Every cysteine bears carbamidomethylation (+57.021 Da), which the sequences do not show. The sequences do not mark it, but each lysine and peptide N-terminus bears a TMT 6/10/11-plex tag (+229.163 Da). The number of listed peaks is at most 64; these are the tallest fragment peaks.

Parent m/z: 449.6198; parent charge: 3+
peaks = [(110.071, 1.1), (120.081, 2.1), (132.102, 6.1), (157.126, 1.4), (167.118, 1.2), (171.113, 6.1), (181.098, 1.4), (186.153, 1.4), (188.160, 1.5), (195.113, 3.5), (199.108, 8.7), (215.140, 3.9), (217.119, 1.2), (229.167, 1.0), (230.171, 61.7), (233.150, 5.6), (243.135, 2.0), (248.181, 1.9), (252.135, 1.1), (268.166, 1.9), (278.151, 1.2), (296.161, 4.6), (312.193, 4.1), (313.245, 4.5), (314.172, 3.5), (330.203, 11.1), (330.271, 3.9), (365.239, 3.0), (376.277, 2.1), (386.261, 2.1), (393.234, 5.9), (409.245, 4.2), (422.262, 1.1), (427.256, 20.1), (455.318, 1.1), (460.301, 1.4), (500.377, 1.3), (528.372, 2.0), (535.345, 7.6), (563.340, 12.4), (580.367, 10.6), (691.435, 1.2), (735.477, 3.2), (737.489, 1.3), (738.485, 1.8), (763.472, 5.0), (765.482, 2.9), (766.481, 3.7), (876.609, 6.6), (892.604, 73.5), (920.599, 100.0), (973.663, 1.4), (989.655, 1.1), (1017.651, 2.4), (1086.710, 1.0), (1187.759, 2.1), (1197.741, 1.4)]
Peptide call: YGLKPPTL
Estimated confidence: 99%
Modified residues: only the fixed ones
Elemental formula: C59[13C]8H109N11[15N]2O15
Source protein: Mitochondrial import receptor subunit TOM70 (TOMM70, O94826)
Location: 601-608
Taxon: Homo sapiens
Neutral mass: 1345.838 Da
Order taken from the database: G2-L3
Assigned peaks: b(4) at 920.60; a(4) at 892.60; cleaved tag at 230.17; y(4) at 427.26; b(3) at 563.34; y(3) at 330.20; internal PT at 199.11; a(3) at 535.35; y(1) at 132.10; internal GL at 171.11; b(1) at 393.23; y(2) at 233.15; internal PPT at 296.16; y(4)-H2O at 409.25; y(3)-H2O at 312.19; y(2)-H2O at 215.14; internal PP at 195.11; a(1) at 365.24; b(5) at 1017.65; internal GLK at 528.37; b(7)-H2O at 1197.74; internal PT-H2O at 181.10; internal PP-CO at 167.12; internal PPT-H2O at 278.15; a(2) at 422.26; a(5) at 989.66; internal KP at 455.32

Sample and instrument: The specimen is from Homo sapiens. The sample: strain: iPSC line with NKX2-1 GFP and SFTPC tdTomato reporters; material: iPSC-derived alveolar epithelial type 2 cells; genotype: doxycycline-inducible KRAS G12D in AAVS1; extract: whole proteome; tmt mix: doxycycline vs vehicle. Digestion: trypsin. Instrument | Q Exactive HF-X. Where isotope peaks gave a fragment's charge, it was converted to its singly charged m/z.